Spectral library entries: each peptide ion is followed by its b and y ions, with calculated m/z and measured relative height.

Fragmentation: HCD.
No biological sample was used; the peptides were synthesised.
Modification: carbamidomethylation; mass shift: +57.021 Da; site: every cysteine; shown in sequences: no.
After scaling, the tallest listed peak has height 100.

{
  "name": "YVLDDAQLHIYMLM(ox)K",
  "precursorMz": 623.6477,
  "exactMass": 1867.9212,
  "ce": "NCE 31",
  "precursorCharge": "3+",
  "m_z": [147.113, 263.139, 294.148, 376.223, 407.232, 476.243, 532.785, 538.273, 596.815, 632.333, 689.846, 701.336, 747.360, 803.902, 814.420, 853.436, 951.479, 1064.563, 1168.600, 1192.622],
  "ab": [12, 49, 23, 1, 11, 4, 4, 8, 1, 15, 26, 20, 37, 100, 12, 13, 23, 11, 1, 3],
  "ion": ["y(1)", "b(2)", "y(2)", "b(3)", "y(3)", "y(7)^2", "y(8)^2", "y(4)", "y(9)^2", "y(10)^2", "y(11)^2", "y(5)", "y(12)^2", "y(13)^2", "y(6)", "y(14)^2", "y(7)", "y(8)", "b(10)", "y(9)"]
}

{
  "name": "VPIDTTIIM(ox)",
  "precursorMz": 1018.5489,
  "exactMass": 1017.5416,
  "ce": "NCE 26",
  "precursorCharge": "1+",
  "m_z": [166.053, 197.128, 279.137, 310.213, 392.221, 425.239, 493.269, 526.287, 594.317, 627.335, 709.344, 740.419, 822.428, 853.503, 919.480],
  "ab": [5, 4, 19, 3, 6, 11, 7, 22, 6, 44, 6, 100, 1, 62, 10],
  "ion": ["y(1)", "b(2)", "y(2)", "b(3)", "y(3)", "b(4)", "y(4)", "b(5)", "y(5)", "b(6)", "y(6)", "b(7)", "y(7)", "b(8)", "y(8)"]
}

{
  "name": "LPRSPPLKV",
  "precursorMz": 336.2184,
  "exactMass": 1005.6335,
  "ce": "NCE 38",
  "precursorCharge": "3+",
  "m_z": [118.086, 211.144, 227.642, 246.181, 276.169, 359.265, 367.245, 454.277, 456.318, 551.330, 553.371, 648.383],
  "ab": [22, 18, 3, 100, 4, 9, 30, 24, 12, 6, 4, 91],
  "ion": ["y(1)", "b(2)", "b(4)^2", "y(2)", "b(5)^2", "y(3)", "b(3)", "b(4)", "y(4)", "b(5)", "y(5)", "b(6)"]
}

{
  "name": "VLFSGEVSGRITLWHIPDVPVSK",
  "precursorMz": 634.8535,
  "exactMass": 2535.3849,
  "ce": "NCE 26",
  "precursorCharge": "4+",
  "m_z": [147.113, 213.160, 234.145, 360.228, 371.211, 430.266, 447.260, 496.282, 504.282, 529.334, 589.322, 602.340, 635.363, 644.361, 696.388, 697.385, 726.395, 741.414, 768.423, 775.418, 813.113, 854.498, 903.007, 952.541, 991.557, 1045.573, 1089.089],
  "ab": [3, 27, 2, 2, 3, 3, 2, 3, 8, 5, 2, 3, 100, 2, 2, 7, 25, 30, 2, 86, 9, 4, 3, 2, 2, 1, 1],
  "ion": ["y(1)", "b(2)", "y(2)", "b(3)", "y(7)^2", "y(4)", "b(4)", "y(9)^2", "b(5)", "y(5)", "y(10)^2", "y(16)^3", "y(17)^3", "y(6)", "y(12)^2", "y(19)^3", "y(20)^3", "y(7)", "b(21)^3", "y(21)^3", "y(22)^3", "y(8)", "y(16)^2", "y(17)^2", "y(9)", "y(19)^2", "y(20)^2"]
}

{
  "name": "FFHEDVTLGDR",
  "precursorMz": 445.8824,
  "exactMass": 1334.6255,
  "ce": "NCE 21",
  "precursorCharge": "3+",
  "m_z": [174.087, 175.119, 230.629, 281.153, 290.146, 295.144, 330.687, 338.640, 347.167, 388.174, 432.203, 438.698, 460.251, 495.240, 521.252, 523.751, 561.299, 594.786, 660.367, 676.273, 775.341, 876.389, 904.437],
  "ab": [1, 7, 15, 13, 3, 1, 1, 8, 100, 4, 3, 16, 69, 2, 2, 1, 26, 3, 1, 13, 21, 13, 1],
  "ion": ["y(3)^2", "y(1)", "y(4)^2", "y(5)^2", "y(2)", "b(2)", "y(6)^2", "b(5)^2", "y(3)", "b(6)^2", "b(3)", "b(7)^2", "y(4)", "b(8)^2", "y(9)^2", "b(9)^2", "y(5)", "y(10)^2", "y(6)", "b(5)", "b(6)", "b(7)", "y(8)"]
}

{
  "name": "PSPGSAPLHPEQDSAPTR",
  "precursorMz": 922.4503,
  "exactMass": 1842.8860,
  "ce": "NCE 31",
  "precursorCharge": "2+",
  "m_z": [175.119, 185.092, 373.219, 497.235, 531.289, 569.268, 674.336, 707.372, 709.855, 774.374, 830.408, 844.431, 873.924, 1000.469, 1137.528, 1347.665],
  "ab": [2, 2, 6, 7, 21, 3, 18, 2, 3, 2, 100, 23, 10, 60, 14, 24],
  "ion": ["y(1)", "b(2)", "y(3)", "b(6)", "y(5)", "y(10)^2", "y(12)^2", "b(8)", "y(13)^2", "y(7)", "y(16)^2", "b(9)", "y(17)^2", "y(9)", "y(10)", "y(12)"]
}

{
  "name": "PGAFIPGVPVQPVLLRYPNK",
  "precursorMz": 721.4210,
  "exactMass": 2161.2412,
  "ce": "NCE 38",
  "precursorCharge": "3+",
  "m_z": [147.113, 155.081, 226.119, 261.156, 358.208, 373.187, 452.274, 486.271, 521.272, 550.335, 583.324, 614.364, 640.345, 677.373, 712.425, 739.414, 790.457, 838.996, 903.541, 935.535, 1002.609, 1099.662, 1227.721, 1326.789, 1423.842],
  "ab": [4, 57, 85, 7, 10, 80, 1, 24, 5, 6, 1, 4, 11, 7, 11, 15, 11, 4, 21, 1, 9, 100, 15, 6, 19],
  "ion": ["y(1)", "b(2)", "b(3)", "y(2)", "y(3)", "b(4)", "y(7)^2", "b(5)", "y(4)", "y(9)^2", "b(6)", "y(10)^2", "b(7)", "y(5)", "y(12)^2", "b(8)", "y(6)", "y(15)^2", "y(7)", "b(10)", "y(8)", "y(9)", "y(10)", "y(11)", "y(12)"]
}

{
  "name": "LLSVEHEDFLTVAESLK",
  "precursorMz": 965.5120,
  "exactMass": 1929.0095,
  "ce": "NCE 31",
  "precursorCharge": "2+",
  "m_z": [147.113, 227.175, 260.197, 314.207, 347.229, 476.271, 547.309, 646.377, 679.377, 694.856, 747.425, 759.378, 808.420, 808.912, 852.428, 860.509, 908.970, 923.447, 1007.577, 1070.515, 1122.604, 1183.599, 1251.647, 1284.647, 1388.706, 1517.748],
  "ab": [65, 55, 47, 59, 67, 54, 91, 49, 44, 100, 45, 14, 19, 19, 87, 17, 15, 63, 17, 62, 74, 51, 99, 32, 75, 36],
  "ion": ["y(1)", "b(2)", "y(2)", "b(3)", "y(3)", "y(4)", "y(5)", "y(6)", "b(6)", "y(12)^2", "y(7)", "y(13)^2", "b(7)", "y(14)^2", "y(15)^2", "y(8)", "y(16)^2", "b(8)", "y(9)", "b(9)", "y(10)", "b(10)", "y(11)", "b(11)", "y(12)", "y(13)"]
}

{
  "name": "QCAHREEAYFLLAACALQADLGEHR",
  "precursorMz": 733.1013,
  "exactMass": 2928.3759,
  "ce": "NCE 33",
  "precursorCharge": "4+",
  "m_z": [156.593, 175.119, 289.096, 306.167, 312.178, 360.134, 363.680, 399.199, 441.220, 456.193, 463.228, 491.712, 497.193, 498.242, 506.910, 519.770, 530.589, 555.289, 573.243, 611.326, 635.304, 646.777, 670.822, 703.320, 706.341, 726.353, 759.862, 762.883, 795.380, 797.390, 819.425, 830.899, 857.424, 910.914, 925.449, 946.433, 982.416, 1038.533, 1109.570, 1269.600, 1292.548, 1340.638],
  "ab": [2, 31, 9, 8, 32, 2, 6, 5, 7, 3, 6, 14, 3, 41, 4, 8, 8, 5, 26, 51, 9, 63, 11, 100, 17, 46, 64, 5, 51, 90, 7, 15, 19, 5, 75, 10, 4, 25, 12, 7, 6, 5],
  "ion": ["y(2)^2", "y(1)", "b(2)", "y(5)^2", "y(2)", "b(3)", "y(6)^2", "y(7)^2", "y(3)", "b(7)^2", "y(8)^2", "b(8)^2", "b(4)", "y(4)", "b(12)^3", "y(9)^2", "b(13)^3", "y(10)^2", "b(9)^2", "y(5)", "y(11)^2", "b(10)^2", "y(12)^2", "b(11)^2", "y(13)^2", "y(6)", "b(12)^2", "y(14)^2", "b(13)^2", "y(7)", "y(15)^2", "b(14)^2", "y(22)^3", "b(15)^2", "y(8)", "b(16)^2", "b(8)", "y(9)", "y(10)", "y(11)", "b(10)", "y(12)"]
}

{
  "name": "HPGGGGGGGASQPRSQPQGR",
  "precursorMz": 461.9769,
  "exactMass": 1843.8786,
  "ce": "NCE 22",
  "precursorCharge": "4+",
  "m_z": [229.130, 235.119, 260.617, 289.128, 309.170, 317.638, 353.157, 380.867, 396.673, 404.546, 406.183, 423.553, 442.560, 457.252, 461.568, 463.252, 520.226, 527.281, 569.947, 570.797, 577.248, 606.316, 634.269, 634.826, 663.337, 694.824, 705.306],
  "ab": [4, 6, 9, 12, 4, 12, 15, 8, 6, 5, 3, 4, 4, 7, 3, 100, 18, 23, 2, 99, 11, 20, 36, 19, 6, 3, 16],
  "ion": ["y(4)^2", "b(2)", "b(7)^2", "b(8)^2", "y(8)^3", "b(9)^2", "b(10)^2", "y(10)^3", "b(11)^2", "y(11)^3", "b(5)", "y(12)^3", "y(13)^3", "y(4)", "y(14)^3", "y(8)^2", "b(7)", "y(9)^2", "y(19)^3", "y(10)^2", "b(8)", "y(11)^2", "b(9)", "y(12)^2", "y(13)^2", "b(16)^2", "b(10)"]
}

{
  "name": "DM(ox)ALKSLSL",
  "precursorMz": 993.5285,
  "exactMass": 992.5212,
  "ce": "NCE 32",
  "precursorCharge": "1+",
  "m_z": [263.070, 334.107, 447.191, 547.345, 575.286, 660.429, 662.318, 731.466, 775.402, 862.434, 878.502],
  "ab": [31, 100, 23, 30, 4, 6, 17, 4, 12, 5, 3],
  "ion": ["b(2)", "b(3)", "b(4)", "y(5)", "b(5)", "y(6)", "b(6)", "y(7)", "b(7)", "b(8)", "y(8)"]
}